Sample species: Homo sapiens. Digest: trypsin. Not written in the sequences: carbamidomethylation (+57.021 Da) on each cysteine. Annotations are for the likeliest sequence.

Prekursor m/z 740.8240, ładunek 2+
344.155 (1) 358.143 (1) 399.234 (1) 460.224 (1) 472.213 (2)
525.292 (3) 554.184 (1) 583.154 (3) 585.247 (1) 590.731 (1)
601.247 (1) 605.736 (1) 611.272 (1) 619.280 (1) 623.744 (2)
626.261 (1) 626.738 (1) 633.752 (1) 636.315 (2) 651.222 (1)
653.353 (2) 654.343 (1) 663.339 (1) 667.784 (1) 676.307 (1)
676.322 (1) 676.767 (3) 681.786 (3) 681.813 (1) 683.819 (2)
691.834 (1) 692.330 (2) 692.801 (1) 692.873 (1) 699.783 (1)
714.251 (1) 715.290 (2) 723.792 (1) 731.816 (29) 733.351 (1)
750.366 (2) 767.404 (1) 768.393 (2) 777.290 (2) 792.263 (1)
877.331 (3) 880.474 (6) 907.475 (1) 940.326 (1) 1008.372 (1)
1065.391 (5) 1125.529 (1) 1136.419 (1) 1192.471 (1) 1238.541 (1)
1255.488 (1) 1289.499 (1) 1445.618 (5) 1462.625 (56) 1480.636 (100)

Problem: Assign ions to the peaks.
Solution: {"525.292": "y4", "653.353": "y5", "767.404": "y6", "880.474": "y7", "619.280": "y9^2+", "676.307": "y10^2+", "358.143": "b3", "714.251": "b5", "1192.471": "b9", "636.315": "y5-NH3", "750.366": "y6-NH3", "667.784": "y10-NH3^2+", "583.154": "b4-H2O", "1289.499": "b10-NH3", "691.834": "p-H3PO4^2+", "731.816": "p-H2O^2+", "1480.636": "p", "692.330": "p-H3PO4^2+ 13C"}

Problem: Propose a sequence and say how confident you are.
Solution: ENNY[Phospho]LNQHVNR
Confidence: near certain, 99%

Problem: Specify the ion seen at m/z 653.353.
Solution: The identity of the m/z 653.353 peak is y5: the last 5 residues (QHVNR), charge 1+.

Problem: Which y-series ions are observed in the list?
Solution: y4, y5, y6, y7, y9 and y10.

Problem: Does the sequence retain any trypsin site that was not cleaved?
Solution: There are none.